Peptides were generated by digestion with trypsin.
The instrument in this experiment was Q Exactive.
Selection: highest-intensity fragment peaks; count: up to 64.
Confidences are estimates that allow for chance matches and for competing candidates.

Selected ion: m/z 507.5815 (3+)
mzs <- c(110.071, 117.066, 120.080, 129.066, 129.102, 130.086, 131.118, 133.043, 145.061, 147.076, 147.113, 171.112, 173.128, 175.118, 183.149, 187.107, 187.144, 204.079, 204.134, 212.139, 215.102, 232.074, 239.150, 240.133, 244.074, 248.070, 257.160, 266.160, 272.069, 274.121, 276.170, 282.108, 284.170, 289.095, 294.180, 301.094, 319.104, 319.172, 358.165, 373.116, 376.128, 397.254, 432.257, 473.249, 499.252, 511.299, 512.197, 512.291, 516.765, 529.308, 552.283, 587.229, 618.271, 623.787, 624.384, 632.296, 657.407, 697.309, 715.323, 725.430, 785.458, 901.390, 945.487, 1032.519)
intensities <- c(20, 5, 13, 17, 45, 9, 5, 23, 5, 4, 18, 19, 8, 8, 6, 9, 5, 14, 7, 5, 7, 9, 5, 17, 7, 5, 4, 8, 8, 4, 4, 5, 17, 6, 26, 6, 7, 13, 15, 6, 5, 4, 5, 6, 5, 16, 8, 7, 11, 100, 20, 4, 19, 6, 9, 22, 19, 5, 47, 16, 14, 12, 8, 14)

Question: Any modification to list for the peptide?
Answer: Yes, it carries carbamidomethylation on C4 and carbamidomethylation on C7.

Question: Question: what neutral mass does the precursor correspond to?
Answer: Neutral mass: 1519.723 Da; formula: (m/z − 1.00728) × 3.

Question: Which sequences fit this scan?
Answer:
  GSLC[Carbamidomethyl]ASC[Carbamidomethyl]QKPISGR (prob. 99%)

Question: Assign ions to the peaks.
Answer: {"175.118": "y(1)", "319.172": "y(3)", "432.257": "y(4)", "529.308": "y(5)", "657.407": "y(6)", "785.458": "y(7)", "945.487": "y(8)", "473.249": "y(8)++", "1032.519": "y(9)", "516.765": "y(9)++", "552.283": "y(10)++", "632.296": "y(11)++", "145.061": "b(2)", "511.299": "y(5)-H2O", "623.787": "y(11)-NH3++", "240.133": "b(3)-H2O", "117.066": "a(2)", "301.094": "internal-C[Carbamidomethyl]AS-H2O", "319.104": "internal-C[Carbamidomethyl]AS", "376.128": "internal-SC[Carbamidomethyl]Q", "133.043": "C(cam) immonium"}

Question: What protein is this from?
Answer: PXN (MEDL_15330, A0A8S3R120), residues 363 to 376.

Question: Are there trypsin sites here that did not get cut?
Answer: No missed sites.